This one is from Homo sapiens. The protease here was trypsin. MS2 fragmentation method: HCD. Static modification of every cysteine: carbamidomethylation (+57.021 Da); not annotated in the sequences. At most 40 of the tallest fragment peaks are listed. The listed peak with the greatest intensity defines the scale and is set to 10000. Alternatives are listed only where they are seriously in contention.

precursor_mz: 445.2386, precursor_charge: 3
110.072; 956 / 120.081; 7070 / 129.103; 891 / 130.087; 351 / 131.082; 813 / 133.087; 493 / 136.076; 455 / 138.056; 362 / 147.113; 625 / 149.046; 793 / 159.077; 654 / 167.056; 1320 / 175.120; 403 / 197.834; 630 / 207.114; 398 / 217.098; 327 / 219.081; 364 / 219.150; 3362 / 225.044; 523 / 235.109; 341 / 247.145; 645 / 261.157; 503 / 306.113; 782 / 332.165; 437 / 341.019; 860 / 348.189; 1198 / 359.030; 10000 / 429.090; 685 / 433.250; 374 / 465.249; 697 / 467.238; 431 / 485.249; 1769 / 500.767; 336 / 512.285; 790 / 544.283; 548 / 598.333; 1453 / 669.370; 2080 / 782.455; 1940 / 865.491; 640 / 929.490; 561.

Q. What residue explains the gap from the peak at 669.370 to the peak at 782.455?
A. That is a gap of 113.085, so it matches leucine or isoleucine (L/I) (residue mass 113.084).

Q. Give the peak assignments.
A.
y(1): 147.11
y(2): 261.16
y(2)²⁺: 131.08
y(3): 348.19
y(4): 485.25
y(5): 598.33
y(6): 669.37
y(7): 782.46
y(8): 929.49
y(8)²⁺: 465.25
y(9)²⁺: 500.77
y(10)²⁺: 544.28
b(2): 247.15
y(1)-H2O: 129.10
y(1)-NH3: 130.09
y(4)-H2O: 467.24
y(8)-CH4SO: 865.49
y(8)-CH4SO²⁺: 433.25
y(10)-CH4SO²⁺: 512.29
a(2): 219.15
internal SA: 159.08
internal FS-CO: 207.11
internal FS-H2O: 217.10
internal AM[Oxidation]: 219.08
internal FS: 235.11
internal SAM[Oxidation]: 306.11
internal AM[Oxidation]L: 332.17
Imm-H: 110.07
Imm-F: 120.08

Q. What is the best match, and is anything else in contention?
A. VFSAM[Oxidation]LAIHSNK
Estimated probability: 99%

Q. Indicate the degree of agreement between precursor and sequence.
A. The computed m/z is 445.2359; the error is therefore +6.0 ppm.

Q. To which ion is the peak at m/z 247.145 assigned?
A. Identity of m/z 247.145: b(2) - the first 2 residues (VF), charge 1+.